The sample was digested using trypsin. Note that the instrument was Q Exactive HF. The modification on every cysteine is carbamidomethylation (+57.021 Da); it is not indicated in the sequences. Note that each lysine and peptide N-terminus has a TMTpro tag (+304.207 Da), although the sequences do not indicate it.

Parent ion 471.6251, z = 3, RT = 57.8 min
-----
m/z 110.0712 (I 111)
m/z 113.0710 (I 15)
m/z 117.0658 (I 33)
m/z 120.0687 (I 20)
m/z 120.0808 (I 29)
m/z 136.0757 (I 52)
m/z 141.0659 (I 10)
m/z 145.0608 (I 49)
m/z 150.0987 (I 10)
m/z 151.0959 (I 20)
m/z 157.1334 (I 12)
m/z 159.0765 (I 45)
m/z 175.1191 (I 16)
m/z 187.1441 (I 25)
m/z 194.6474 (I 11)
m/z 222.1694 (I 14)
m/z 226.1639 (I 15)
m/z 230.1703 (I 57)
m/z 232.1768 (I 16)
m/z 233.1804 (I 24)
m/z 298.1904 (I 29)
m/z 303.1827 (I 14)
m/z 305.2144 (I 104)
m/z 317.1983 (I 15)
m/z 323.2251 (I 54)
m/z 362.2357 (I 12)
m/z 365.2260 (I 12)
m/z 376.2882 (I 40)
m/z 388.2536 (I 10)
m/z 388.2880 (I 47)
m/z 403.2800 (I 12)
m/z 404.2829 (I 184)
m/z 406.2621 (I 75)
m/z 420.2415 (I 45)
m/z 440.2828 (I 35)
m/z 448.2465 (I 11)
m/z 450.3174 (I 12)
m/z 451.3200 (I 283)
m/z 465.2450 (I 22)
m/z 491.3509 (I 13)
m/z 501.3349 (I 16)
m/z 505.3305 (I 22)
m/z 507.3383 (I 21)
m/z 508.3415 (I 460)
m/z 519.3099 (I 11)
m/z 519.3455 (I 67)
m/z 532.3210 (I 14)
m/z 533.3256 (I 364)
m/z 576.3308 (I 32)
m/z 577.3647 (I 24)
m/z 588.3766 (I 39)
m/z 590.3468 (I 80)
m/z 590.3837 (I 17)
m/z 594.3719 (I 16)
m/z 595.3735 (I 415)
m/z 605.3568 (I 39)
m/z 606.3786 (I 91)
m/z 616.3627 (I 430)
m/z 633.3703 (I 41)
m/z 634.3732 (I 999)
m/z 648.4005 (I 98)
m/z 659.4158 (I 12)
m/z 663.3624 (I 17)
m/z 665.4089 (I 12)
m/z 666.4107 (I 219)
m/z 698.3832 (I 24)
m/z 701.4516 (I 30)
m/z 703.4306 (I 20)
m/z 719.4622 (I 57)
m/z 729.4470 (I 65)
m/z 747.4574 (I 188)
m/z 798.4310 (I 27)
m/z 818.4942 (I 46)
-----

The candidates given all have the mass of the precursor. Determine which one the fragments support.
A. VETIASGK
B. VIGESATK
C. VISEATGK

A fits best.

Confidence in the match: 0.99
Peak assignments: 117.0658 int. SG-CO, 141.0659 int. AS-H2O, 145.0608 int. SG, 159.0765 int. AS, 226.1639 y1++, 298.1904 y3++, 305.2144 cleaved tag, 376.2882 a1+, 404.2829 b1+, 451.3200 y1+, 505.3305 a2+, 508.3415 y2+, 533.3256 b2+, 577.3647 y3-H2O+, 595.3735 y3+, 606.3786 a3+, 616.3627 b3-H2O+, 634.3732 b3+, 648.4005 y4-H2O+, 666.4107 y4+, 719.4622 a4+, 729.4470 b4-H2O+, 747.4574 b4+, 818.4942 b5+